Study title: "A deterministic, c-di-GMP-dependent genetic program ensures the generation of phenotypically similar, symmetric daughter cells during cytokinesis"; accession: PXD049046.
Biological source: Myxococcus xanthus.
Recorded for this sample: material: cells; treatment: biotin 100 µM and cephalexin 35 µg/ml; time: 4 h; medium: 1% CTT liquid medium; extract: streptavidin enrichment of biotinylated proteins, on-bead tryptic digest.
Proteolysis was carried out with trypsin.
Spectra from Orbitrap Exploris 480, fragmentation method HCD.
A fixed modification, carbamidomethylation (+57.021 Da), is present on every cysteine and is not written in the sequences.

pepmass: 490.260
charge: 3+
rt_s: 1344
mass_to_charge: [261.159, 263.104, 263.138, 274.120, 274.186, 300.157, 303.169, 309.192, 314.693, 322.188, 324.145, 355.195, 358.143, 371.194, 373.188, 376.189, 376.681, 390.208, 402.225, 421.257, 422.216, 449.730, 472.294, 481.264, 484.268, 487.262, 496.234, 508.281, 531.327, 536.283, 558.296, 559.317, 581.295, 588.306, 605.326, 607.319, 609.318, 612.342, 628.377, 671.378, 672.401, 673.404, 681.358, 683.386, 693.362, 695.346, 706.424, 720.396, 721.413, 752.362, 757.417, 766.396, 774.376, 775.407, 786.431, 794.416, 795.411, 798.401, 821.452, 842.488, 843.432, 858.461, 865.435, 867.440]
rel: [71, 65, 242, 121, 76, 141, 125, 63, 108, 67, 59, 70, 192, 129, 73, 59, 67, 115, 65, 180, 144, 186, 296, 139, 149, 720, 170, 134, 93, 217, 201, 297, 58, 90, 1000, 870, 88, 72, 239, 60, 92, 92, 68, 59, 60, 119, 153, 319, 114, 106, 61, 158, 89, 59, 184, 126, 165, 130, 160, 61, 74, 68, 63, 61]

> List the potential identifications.
ALDALQADLAPSQR - fairly confident

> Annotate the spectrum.
487.262 y4; 558.296 y5; 484.268 b5; 300.157 b3; 798.401 b8; 371.194 b4; 390.208 y3; 373.188 y3-NH3; 612.342 b6; 671.378 y6
Apparently also in the isolation window: HVVCIANLSPTVR, 3+, precursor 489.27. Ions: 274.186 y2; 496.234 b4; 559.317 y5; 609.318 b5; 672.401 y6